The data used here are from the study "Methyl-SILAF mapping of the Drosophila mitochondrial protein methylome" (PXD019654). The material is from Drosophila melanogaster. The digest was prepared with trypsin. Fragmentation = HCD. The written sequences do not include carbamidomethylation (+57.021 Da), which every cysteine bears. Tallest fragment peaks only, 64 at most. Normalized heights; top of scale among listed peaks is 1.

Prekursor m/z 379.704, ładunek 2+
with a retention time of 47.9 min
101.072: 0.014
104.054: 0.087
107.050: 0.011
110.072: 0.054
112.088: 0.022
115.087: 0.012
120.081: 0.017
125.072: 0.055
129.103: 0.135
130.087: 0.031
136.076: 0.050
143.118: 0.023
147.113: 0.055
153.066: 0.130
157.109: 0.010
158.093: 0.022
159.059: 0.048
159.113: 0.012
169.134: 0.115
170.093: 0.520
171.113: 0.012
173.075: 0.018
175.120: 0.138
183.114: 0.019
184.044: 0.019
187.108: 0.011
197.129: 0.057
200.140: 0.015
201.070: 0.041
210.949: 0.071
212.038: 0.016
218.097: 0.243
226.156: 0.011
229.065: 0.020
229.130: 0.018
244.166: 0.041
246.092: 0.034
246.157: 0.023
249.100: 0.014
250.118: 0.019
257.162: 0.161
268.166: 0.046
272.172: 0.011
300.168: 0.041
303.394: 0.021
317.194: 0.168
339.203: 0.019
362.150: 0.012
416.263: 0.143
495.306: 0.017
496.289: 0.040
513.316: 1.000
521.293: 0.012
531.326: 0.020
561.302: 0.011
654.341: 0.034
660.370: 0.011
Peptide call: NMPVAAR
Probability: 99%
Elemental formula: C31H55N11O9S | Matched intensity: 61% | Backbone bonds with an ion: 5 of 6 | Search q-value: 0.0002 | Neutral mass: 757.393 Da
Identified fragments:
- y1 +R, 175.120
- y2 +A, 246.157
- y3 +A, 317.194
- y4 +V, 416.263
- y5 +P, 513.316
- y5++, 257.162
- b2 +NM, 246.092
- y1-H2O, 157.109
- y1-NH3, 158.093
- y2-NH3, 229.130
- y3-NH3, 300.168
- y5-NH3, 496.289
- b2-NH3, 229.065
- a2, 218.097
- int(VA-CO), 143.118
- int(PV-CO), 169.134
- int(VA), 171.113
- int(PV), 197.129
- int(PVA), 268.166
- int(PVAA), 339.203
- imm M, 104.054
- imm R-NH3, 112.088